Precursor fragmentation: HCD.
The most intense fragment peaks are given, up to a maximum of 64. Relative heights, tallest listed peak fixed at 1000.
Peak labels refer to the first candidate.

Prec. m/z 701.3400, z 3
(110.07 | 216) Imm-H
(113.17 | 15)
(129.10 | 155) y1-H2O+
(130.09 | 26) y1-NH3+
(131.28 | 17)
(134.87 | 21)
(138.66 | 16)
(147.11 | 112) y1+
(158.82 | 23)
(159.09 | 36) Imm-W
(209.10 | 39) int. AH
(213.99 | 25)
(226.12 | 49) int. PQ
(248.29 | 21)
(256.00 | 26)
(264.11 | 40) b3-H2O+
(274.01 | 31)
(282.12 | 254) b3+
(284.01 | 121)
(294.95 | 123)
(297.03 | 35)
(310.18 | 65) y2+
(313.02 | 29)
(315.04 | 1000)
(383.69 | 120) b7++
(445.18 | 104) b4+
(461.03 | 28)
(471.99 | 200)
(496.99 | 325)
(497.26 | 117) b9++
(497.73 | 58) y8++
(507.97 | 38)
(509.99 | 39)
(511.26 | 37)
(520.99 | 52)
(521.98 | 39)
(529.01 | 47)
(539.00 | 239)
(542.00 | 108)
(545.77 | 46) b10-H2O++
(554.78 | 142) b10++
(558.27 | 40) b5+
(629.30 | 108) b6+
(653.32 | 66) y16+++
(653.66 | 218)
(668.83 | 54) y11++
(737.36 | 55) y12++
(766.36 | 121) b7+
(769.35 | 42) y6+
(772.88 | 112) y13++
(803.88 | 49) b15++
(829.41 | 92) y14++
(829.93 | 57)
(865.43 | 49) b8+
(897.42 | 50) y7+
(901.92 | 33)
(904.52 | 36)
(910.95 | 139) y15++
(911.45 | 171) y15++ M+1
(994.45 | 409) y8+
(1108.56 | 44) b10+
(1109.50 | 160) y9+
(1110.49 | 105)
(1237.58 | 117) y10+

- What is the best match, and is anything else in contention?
  #1 SGHYIAHVKDPQSGEWYK [99%]